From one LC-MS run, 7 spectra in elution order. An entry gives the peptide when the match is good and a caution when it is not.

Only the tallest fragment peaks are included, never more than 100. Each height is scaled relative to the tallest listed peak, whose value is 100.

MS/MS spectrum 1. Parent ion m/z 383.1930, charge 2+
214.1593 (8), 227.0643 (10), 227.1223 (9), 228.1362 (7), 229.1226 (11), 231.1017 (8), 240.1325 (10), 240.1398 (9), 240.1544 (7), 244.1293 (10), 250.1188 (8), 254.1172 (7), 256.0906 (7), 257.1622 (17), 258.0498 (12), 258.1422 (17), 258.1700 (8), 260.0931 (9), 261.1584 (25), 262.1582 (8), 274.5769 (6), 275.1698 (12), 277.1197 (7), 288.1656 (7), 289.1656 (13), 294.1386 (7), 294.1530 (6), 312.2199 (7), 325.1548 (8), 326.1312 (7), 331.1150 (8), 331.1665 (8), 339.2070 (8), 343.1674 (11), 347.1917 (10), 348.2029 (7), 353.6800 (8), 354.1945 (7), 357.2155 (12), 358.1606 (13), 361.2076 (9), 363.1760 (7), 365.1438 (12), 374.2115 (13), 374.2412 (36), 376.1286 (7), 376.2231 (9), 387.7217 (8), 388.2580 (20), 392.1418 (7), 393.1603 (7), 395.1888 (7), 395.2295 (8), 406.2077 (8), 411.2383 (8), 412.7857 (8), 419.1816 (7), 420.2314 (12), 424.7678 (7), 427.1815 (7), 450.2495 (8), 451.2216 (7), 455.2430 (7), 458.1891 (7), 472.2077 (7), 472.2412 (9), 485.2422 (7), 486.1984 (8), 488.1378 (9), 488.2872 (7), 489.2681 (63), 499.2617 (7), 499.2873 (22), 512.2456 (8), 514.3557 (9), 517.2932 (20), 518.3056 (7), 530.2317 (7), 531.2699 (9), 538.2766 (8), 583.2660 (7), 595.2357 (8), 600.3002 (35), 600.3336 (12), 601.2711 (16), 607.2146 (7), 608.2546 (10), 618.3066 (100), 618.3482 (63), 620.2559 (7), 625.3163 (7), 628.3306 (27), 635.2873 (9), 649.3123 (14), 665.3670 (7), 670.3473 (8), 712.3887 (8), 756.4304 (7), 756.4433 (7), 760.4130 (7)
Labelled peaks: 392.1418 (y4), 618.3066 (y6 +LI), 261.1584 (b2 +FL), 374.2412 (b3 +I), 489.2681 (b4 +D), 600.3002 (y6-H2O)
Hits: {"FLIDSNG": 0.75}

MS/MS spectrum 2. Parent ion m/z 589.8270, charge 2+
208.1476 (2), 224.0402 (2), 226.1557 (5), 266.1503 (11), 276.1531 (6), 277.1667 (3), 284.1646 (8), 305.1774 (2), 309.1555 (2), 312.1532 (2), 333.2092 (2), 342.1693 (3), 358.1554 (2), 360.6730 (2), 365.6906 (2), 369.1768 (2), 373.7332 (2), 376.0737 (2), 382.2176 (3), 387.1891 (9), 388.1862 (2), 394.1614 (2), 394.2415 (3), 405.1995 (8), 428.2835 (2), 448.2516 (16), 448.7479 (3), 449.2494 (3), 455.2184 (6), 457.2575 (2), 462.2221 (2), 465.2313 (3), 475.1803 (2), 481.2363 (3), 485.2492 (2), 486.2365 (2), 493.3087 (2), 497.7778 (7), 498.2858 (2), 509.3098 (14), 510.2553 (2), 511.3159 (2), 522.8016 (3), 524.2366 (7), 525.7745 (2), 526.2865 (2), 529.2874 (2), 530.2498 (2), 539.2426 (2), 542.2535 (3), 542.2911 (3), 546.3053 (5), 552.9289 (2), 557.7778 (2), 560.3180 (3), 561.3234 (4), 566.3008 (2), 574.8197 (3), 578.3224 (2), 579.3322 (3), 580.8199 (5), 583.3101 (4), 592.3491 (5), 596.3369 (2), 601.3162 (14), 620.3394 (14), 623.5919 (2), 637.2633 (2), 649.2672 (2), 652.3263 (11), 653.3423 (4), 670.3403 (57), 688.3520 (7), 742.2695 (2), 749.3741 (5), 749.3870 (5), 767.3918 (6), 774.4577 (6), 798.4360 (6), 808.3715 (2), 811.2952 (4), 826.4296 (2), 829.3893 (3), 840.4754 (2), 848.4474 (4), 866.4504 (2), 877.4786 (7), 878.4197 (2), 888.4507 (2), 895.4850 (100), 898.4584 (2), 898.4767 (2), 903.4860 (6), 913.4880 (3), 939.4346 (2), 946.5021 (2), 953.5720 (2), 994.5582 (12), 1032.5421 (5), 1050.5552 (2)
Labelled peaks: 276.1531 (y2 +EK), 405.1995 (y3 +E), 601.3162 (y5 +PV), 670.3403 (y6 +S(-18.01)), 798.4360 (y7 +K), 895.4850 (y8 +P), 448.2516 (y8^2), 994.5582 (y9 +V), 497.7778 (y9^2), 546.3053 (y10^2 +P), 284.1646 (b3 +SPV), 509.3098 (b5 +PK), 578.3224 (b6 +S(-18.01)), 774.4577 (b8 +PV), 903.4860 (b9 +E), 1032.5421 (b10 +E), 387.1891 (y3-H2O), 583.3101 (y5-H2O), 652.3263 (y6-H2O), 877.4786 (y8-H2O), 266.1503 (b3-H2O), 560.3180 (b6-H2O), 580.8199 (prec-H2O^2), 226.1557 (PK internal), 620.3394 (PKS(-18.01)PVE internal)
Hits: {"SPVPKS(-18.01)PVEEK": 0.90}
Theoretical neutral mass: 1177.6343 Da; Intensity explained: 63%; Bond coverage: 9 of 10; Order not shown by the fragments: P7-V8

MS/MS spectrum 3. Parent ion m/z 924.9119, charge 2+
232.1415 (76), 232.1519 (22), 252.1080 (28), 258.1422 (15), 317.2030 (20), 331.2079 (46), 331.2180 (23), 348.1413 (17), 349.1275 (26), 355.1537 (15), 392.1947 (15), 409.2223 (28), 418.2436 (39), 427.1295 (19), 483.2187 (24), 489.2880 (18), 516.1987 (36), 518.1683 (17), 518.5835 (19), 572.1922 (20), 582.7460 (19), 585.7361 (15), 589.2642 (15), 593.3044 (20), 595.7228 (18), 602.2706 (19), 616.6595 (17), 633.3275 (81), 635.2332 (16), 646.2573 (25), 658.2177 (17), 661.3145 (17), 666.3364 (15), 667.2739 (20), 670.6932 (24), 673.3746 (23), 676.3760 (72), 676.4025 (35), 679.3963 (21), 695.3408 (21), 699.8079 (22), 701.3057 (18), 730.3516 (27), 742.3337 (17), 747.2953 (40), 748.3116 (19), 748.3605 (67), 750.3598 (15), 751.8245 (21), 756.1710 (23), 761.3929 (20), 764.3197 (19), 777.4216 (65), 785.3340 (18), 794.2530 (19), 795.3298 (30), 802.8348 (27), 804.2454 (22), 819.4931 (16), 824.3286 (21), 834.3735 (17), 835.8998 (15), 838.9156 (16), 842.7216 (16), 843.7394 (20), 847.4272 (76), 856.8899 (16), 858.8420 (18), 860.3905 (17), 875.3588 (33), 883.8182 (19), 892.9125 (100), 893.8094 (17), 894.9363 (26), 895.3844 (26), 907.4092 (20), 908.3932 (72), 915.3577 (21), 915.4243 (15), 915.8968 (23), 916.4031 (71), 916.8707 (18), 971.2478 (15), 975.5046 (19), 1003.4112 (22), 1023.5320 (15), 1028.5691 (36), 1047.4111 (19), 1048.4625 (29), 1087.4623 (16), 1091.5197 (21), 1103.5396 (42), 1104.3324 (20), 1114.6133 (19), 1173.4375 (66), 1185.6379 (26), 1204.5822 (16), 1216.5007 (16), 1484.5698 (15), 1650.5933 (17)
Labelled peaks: 409.2223 (y3 +YAR), 676.3760 (y6 +PAV), 777.4216 (y7 +T), 1185.6379 (y11), 742.3337 (y13^2 +C(+47.98)M(+15.99)), 252.1080 (b2 +HN), 1173.4375 (b10), 392.1947 (y3-NH3), 348.1413 (b3-H2O), 349.1275 (b3-NH3), 804.2454 (b7-H2O), 892.9125 (prec-CH4SO^2), 915.8968 (prec-H2O^2), 916.4031 (prec-NH3^2)
Hits: {"HNNC(+47.98)M(+15.99)ASHLTPAVYAR": 0.40}

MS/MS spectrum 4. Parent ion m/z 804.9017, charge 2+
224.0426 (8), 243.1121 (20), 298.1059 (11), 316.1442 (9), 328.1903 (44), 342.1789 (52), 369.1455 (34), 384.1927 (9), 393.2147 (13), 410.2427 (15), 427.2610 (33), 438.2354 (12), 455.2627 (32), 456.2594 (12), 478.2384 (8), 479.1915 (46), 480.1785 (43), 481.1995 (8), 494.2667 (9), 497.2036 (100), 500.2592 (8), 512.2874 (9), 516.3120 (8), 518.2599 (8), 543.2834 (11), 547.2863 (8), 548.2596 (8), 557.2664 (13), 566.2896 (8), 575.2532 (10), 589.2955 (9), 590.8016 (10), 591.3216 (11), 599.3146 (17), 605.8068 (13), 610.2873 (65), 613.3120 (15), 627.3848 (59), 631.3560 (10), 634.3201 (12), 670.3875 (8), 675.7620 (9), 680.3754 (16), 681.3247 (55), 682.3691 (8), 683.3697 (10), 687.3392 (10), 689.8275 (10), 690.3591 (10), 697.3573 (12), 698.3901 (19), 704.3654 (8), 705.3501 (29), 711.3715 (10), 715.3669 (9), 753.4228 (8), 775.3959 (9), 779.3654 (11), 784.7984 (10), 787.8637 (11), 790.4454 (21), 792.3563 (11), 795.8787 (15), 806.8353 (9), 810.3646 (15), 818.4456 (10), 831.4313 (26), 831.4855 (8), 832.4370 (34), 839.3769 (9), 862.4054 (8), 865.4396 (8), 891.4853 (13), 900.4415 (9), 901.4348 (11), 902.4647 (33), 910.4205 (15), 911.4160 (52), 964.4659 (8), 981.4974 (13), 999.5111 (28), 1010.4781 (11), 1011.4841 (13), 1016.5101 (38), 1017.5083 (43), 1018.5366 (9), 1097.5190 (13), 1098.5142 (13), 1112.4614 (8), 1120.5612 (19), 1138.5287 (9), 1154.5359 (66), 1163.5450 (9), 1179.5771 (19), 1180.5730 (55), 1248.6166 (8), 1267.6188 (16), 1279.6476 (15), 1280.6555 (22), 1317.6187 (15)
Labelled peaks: 298.1059 (y2 +C(+47.98)K), 369.1455 (y3 +A), 497.2036 (y4 +Q), 610.2873 (y5 +I), 681.3247 (y6 +A), 810.3646 (y7 +E), 911.4160 (y8 +T), 1010.4781 (y9 +V), 1097.5190 (y10 +S), 1154.5359 (y11 +G), 1267.6188 (y12 +I), 634.3201 (y12^2), 342.1789 (b3 +VNQ), 455.2627 (b4 +I), 512.2874 (b5 +G), 599.3146 (b6 +S), 698.3901 (b7 +V), 999.5111 (b10 +TEA), 479.1915 (y4-H2O), 480.1785 (y4-NH3), 792.3563 (y7-H2O), 689.8275 (y13-NH3^2), 438.2354 (b4-NH3), 494.2667 (b5-H2O), 680.3754 (b7-H2O), 981.4974 (b10-H2O), 670.3875 (a7), 1011.4841 (y9 iso1), 1098.5142 (y10 iso1)
Hits: {"VNQIGSVTEAIQAC(+47.98)K": 0.90}
Theoretical neutral mass: 1607.7825 Da; Intensity explained: 43%; Bond coverage: 11 of 14; Order not shown by the fragments: V1-Q3, C14-K15

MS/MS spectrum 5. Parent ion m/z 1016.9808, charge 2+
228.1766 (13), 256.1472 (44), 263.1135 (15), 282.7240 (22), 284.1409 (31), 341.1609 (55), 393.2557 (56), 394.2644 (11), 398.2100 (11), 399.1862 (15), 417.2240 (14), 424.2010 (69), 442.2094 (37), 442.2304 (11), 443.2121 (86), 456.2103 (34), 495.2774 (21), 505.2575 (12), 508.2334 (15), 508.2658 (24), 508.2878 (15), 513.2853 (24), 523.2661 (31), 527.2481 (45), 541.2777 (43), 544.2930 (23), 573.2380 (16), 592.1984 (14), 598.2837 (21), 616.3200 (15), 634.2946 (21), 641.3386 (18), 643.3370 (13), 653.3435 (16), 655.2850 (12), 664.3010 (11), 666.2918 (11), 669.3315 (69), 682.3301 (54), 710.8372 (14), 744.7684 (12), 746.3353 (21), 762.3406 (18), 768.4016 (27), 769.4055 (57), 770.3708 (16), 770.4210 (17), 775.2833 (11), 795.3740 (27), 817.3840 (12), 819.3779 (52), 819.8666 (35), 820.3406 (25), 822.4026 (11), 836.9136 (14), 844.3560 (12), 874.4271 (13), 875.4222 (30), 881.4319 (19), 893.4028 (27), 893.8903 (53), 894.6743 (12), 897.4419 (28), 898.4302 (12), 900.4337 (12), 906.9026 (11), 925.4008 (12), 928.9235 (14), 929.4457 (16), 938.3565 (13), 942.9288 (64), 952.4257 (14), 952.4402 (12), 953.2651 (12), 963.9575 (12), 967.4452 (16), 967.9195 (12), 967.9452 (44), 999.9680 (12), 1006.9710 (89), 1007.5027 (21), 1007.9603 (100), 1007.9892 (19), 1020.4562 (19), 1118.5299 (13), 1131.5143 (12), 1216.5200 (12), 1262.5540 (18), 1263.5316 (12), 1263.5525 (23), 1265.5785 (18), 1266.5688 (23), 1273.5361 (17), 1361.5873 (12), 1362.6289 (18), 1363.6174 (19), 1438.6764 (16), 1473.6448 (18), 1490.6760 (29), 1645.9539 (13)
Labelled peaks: none made
Hits: no confident match

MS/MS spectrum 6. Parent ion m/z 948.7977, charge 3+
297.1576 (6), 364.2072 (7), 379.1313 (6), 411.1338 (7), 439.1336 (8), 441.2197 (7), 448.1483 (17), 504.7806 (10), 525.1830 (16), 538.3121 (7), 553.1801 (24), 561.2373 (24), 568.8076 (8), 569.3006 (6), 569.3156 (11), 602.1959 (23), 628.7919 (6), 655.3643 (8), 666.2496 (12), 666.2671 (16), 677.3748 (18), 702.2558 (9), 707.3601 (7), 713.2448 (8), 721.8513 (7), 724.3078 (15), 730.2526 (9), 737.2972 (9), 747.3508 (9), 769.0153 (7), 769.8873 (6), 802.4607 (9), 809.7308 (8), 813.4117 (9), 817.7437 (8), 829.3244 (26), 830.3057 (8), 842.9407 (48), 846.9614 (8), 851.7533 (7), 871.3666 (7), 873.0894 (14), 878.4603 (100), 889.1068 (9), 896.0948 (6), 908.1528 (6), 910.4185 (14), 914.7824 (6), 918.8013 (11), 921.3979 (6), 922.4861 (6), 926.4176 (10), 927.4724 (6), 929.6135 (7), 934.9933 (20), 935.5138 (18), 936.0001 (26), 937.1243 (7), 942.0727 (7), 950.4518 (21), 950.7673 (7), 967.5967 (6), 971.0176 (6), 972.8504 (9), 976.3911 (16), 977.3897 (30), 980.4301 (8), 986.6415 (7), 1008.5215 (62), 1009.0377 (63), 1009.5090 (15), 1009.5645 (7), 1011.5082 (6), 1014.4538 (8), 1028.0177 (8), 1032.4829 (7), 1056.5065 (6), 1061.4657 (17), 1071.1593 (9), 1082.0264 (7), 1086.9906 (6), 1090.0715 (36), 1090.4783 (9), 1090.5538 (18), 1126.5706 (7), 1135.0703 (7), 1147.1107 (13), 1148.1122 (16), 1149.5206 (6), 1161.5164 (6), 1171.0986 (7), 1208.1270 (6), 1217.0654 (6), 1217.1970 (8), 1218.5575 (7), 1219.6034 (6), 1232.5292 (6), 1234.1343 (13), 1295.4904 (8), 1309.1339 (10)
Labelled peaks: 441.2197 (y3 +FM(+15.99)K), 1008.5215 (y8), 568.8076 (y9^2 +K), 842.9407 (y15^2), 878.4603 (y16^2 +A), 934.9933 (y17^2 +I), 1090.0715 (y19^2 +YF), 1309.1339 (y22^2 +C(+47.98)C(+71.04)L), 873.0894 (y22^3), 379.1313 (b3 +VQC(+47.98)), 553.1801 (b4 +C(+71.04)), 666.2671 (b5 +L), 829.3244 (b6 +Y), 976.3911 (b7 +F), 910.4185 (b16-NH3^2), 525.1830 (a4), 927.4724 (prec-CH4SO^3), 439.1336 (C(+47.98)C(+71.04)L internal), 602.1959 (C(+47.98)C(+71.04)LY internal)
Hits: {"VQC(+47.98)C(+71.04)LYFIAPSGHGLKPLDIEFM(+15.99)K": 0.40}

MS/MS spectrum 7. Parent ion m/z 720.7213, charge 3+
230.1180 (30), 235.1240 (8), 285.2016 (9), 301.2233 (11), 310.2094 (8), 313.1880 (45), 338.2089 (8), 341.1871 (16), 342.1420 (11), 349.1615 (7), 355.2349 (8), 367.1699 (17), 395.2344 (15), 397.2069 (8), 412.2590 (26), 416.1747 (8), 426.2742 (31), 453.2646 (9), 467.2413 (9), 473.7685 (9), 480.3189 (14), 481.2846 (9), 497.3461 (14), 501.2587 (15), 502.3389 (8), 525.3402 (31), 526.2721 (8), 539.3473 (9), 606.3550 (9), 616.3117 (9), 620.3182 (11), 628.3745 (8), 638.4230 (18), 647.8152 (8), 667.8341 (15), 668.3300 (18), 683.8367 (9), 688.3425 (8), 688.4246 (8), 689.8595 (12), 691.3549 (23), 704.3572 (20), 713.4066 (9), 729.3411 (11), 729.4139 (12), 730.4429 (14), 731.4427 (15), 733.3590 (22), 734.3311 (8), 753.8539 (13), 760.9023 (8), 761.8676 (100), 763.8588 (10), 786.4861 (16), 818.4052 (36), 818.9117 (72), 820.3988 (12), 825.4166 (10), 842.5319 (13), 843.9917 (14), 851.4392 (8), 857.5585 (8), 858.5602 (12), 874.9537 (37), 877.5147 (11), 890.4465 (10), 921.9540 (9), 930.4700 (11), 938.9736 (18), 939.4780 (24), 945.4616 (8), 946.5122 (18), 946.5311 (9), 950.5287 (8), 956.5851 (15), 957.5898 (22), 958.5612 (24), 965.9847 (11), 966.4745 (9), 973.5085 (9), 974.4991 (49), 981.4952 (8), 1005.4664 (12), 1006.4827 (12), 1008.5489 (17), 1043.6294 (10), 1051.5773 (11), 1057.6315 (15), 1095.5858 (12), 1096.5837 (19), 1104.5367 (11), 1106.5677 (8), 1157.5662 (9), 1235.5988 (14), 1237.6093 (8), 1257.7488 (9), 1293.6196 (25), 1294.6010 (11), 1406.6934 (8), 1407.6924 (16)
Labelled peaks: 230.1180 (y2 +PN), 367.1699 (y3 +H), 691.3549 (y6 +PQV), 946.5311 (y8 +VR), 473.7685 (y8^2), 1235.5988 (y10 +C(+71.04)D), 667.8341 (y11^2 +V), 733.3590 (y12^2 +M), 761.8676 (y13^2 +G), 818.4052 (y14^2 +L), 874.9537 (y15^2 +L), 938.9736 (y16^2 +Q), 974.4991 (y17^2 +A), 412.2590 (b4), 525.3402 (b5 +L), 638.4230 (b6 +L), 349.1615 (y3-H2O), 930.4700 (y16-NH3^2), 965.9847 (y17-NH3^2), 395.2344 (b4-NH3), 497.3461 (a5), 313.1880 (LAQ internal), 355.2349 (QLL internal), 426.2742 (LAQL internal), 668.3300 (y11^2 iso1), 939.4780 (y16^2 iso1)
Hits: {"VLAQLLGMVC(+71.04)DVRPQVHPN": 0.99}
Theoretical neutral mass: 2159.1343 Da; Intensity explained: 42%; Bond coverage: 12 of 18; Specificity: one end was not made by the enzyme; Order not shown by the fragments: V1-L2, C10-D11, V12-R13, P14-V16, P18-N19

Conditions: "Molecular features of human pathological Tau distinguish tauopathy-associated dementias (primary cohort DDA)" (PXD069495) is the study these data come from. Source organism: Homo sapiens. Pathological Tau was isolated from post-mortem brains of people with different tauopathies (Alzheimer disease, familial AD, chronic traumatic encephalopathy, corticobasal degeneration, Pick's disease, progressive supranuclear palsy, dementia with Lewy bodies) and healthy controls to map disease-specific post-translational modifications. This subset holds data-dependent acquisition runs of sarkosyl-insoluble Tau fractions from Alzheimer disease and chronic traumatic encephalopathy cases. Experimental condition: material: cerebral cortex; clinical group: chronic traumatic encephalopathy; extract: sarkosyl-insoluble fraction. enzyme=trypsin. MS instrument: timsTOF Pro.